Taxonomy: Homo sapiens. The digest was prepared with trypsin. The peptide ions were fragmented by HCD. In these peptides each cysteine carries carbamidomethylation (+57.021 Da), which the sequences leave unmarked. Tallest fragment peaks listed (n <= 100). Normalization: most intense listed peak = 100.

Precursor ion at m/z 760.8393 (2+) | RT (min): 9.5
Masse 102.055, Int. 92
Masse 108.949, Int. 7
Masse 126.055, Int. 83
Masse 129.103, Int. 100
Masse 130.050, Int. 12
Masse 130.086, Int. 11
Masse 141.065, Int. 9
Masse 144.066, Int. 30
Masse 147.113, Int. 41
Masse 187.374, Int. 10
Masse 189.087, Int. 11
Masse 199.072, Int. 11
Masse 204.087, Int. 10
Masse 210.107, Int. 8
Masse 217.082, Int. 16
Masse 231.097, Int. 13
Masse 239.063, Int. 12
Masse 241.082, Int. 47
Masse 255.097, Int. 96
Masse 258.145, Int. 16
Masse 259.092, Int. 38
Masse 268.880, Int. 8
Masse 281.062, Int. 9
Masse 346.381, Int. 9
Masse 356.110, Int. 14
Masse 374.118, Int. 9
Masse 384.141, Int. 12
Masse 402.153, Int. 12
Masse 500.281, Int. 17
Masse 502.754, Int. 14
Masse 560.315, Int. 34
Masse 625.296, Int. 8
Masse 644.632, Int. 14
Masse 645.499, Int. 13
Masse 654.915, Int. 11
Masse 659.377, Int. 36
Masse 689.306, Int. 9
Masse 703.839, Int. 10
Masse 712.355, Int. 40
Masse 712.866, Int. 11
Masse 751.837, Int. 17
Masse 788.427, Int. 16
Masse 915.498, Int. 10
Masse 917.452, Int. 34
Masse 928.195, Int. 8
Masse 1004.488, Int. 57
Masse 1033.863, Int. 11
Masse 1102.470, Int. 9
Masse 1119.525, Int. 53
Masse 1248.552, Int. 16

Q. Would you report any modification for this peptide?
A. Reportable modification: yes; acetylation on the N-terminus.

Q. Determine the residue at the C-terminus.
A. Lysine, i.e. K.

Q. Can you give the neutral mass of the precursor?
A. By the relation M = (m/z − 1.00728) × 2, M is 1519.664 Da.

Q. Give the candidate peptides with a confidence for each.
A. [+42.0106]-TEEDSEEVREQK, confident

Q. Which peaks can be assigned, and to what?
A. 147.113 (y1) | 560.315 (y4) | 659.377 (y5) | 788.427 (y6) | 917.452 (y7) | 1004.488 (y8) | 502.754 (y8++) | 1119.525 (y9) | 1248.552 (y10) | 689.306 (y11++) | 144.066 (b1) | 402.153 (b3) | 129.103 (y1-H2O) | 130.086 (y1-NH3) | 258.145 (y2-NH3) | 255.097 (b2-H2O) | 384.141 (b3-H2O) | 751.837 (prec-H2O++) | 189.087 (int SE-CO) | 199.072 (int SE-H2O) | 217.082 (int SE) | 231.097 (int EE-CO) | 241.082 (int EE-H2O) | 259.092 (int EE) | 356.110 (int EED-H2O) | 374.118 (int EED) | 102.055 (imm. E)

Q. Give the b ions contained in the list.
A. b1 and b3.

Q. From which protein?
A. Hsp90 co-chaperone Cdc37 (CDC37, Q16543), residues 136 to 147.

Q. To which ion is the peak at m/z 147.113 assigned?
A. What appears at m/z 147.113 is y1, namely the last residue (K), charge 1+.

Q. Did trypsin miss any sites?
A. The peptide has 1, after R9.